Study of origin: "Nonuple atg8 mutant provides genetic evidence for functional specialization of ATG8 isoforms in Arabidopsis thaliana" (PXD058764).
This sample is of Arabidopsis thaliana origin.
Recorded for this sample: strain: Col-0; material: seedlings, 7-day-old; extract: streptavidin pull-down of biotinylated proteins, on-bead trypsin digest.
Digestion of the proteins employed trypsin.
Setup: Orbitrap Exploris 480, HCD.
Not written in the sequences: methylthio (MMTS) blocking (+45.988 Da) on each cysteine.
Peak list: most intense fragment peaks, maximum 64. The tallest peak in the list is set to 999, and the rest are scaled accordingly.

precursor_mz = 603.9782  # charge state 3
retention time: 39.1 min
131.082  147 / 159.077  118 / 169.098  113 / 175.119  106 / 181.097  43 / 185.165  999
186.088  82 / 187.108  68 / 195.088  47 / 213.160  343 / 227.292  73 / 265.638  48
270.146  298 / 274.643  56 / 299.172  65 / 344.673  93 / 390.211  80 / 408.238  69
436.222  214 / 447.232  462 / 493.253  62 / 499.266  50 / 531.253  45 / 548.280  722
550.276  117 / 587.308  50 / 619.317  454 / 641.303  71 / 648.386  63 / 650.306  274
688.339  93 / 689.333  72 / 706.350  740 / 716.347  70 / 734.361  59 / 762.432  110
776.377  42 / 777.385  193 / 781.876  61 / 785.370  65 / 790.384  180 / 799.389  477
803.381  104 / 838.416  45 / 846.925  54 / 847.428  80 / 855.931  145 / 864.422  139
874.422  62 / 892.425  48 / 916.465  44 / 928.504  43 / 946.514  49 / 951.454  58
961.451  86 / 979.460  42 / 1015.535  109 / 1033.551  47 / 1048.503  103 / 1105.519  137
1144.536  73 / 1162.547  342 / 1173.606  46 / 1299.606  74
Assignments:
  175.119 y1 +R
  550.276 y4 +IIC
  799.389 y15^2
  855.931 y16^2 +L
  213.160 b2 +VL
  1015.535 b10
  1173.606 b12 +AS
  587.308 b12^2
  706.350 y6-H2O
  777.385 y7-H2O
  790.384 y15-H2O^2
  846.925 y16-H2O^2
  847.428 y16-NH3^2
  499.266 b10-H2O^2
  185.165 a2
  131.082 internal AS-CO
  159.077 internal AS
Peptide call: VLSSN(+0.98)KEAKGASSIICR 35%
Measured neutral mass: 1808.913 Da